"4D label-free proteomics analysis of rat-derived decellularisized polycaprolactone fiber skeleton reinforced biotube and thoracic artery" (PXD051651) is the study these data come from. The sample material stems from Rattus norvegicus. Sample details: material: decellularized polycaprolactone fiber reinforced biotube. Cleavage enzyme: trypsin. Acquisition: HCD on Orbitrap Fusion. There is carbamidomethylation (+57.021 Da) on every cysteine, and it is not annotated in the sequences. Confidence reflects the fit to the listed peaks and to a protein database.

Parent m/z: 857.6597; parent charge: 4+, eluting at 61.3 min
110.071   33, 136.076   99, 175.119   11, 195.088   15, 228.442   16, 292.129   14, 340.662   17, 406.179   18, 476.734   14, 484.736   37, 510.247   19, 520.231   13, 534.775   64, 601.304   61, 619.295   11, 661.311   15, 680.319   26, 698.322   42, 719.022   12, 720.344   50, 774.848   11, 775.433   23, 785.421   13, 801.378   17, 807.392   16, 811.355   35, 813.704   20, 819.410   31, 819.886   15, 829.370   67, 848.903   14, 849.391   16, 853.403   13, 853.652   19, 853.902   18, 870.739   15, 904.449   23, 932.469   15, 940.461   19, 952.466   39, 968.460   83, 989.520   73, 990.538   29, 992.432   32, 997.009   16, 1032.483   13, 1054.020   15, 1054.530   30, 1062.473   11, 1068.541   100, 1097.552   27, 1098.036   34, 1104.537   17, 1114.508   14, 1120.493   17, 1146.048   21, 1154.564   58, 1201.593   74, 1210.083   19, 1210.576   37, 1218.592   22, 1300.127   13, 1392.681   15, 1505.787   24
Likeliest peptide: HGMALTSMYQNSNIQIHHYPN[Deamidated]GIVTVNCAR
Assignment confidence: 99%
Chemical formula: C146H227N45O45S3
Theoretical neutral mass: 3426.6020 Da
Error: +2.2 ppm
Cleavages seen: 21 of 29
Neutral mass: 3426.610 Da
Ion assignments: 136.076 -> imm(Y) | 1201.593 -> y11 | 989.520 -> y9 | 829.370 -> b8 | 601.304 -> y11^2 | 1154.564 -> y20^2 | 720.344 -> y6 | 698.322 -> b7 | 1210.576 -> y21-NH3^2 13C | 811.355 -> b8-H2O | 110.071 -> imm(H) | 992.432 -> b9 | 819.410 -> y7 | 1054.530 -> y18^2 13C | 1097.552 -> y19^2 | 680.319 -> b7-H2O | 1218.592 -> y21^2 | 1146.048 -> y20-NH3^2 | 813.704 -> b21^3 | 853.652 -> prec-NH3^4 13C | 510.247 -> b5 | 1210.083 -> y21-NH3^2 | 940.461 -> y16^2 | 406.179 -> y3 | 853.902 -> prec-NH3^4 13C2 | 1120.493 -> b10 | 340.662 -> b7-H2O^2 | 801.378 -> a8 | 1104.537 -> y10 | 997.009 -> y17^2 | 819.886 -> y14^2 | 1054.020 -> y18^2 | 195.088 -> b2 | 292.129 -> internal YQ | 853.403 -> prec-NH3^4 | 520.231 -> y4 | 1300.127 -> y22^2 | 1032.483 -> b18^2 | 175.119 -> y1 | 619.295 -> y5 | 774.848 -> b14^2